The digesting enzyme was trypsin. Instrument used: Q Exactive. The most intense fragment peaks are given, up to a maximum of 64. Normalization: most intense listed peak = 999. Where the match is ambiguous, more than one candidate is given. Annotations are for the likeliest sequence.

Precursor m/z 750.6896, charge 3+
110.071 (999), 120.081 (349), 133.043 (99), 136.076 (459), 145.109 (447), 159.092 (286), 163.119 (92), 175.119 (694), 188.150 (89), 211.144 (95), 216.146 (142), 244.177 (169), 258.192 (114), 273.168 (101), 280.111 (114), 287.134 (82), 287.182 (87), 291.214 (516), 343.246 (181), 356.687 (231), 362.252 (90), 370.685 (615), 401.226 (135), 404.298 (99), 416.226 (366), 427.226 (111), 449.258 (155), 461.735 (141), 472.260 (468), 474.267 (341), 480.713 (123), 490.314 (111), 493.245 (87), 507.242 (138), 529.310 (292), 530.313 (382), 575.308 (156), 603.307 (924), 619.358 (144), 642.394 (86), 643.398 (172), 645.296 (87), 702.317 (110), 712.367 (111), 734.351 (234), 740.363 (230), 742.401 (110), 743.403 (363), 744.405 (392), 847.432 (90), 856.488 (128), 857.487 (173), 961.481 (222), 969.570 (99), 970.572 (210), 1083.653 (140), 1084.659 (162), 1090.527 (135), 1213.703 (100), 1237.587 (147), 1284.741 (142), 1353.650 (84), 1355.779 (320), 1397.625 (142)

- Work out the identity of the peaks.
  110.071 → Imm-H
603.307 → b4
175.119 → y1
370.685 → b5++
472.260 → b3
145.109 → cleaved tag
120.081 → Imm-F
474.267 → y4
734.351 → y6
740.363 → b5
961.481 → y8
575.308 → a4
1237.587 → y10
1397.625 → y11
507.242 → b7++
1090.527 → y9
401.226 → b2
427.226 → b6++
712.367 → a5
702.317 → b10++
273.168 → b1
133.043 → Imm-C(cam)
847.432 → y7
645.296 → b9++
287.134 → y2-NH3

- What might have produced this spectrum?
  - (+144.10)-QQAMHLC(+57.02)FENLMEGIER | confident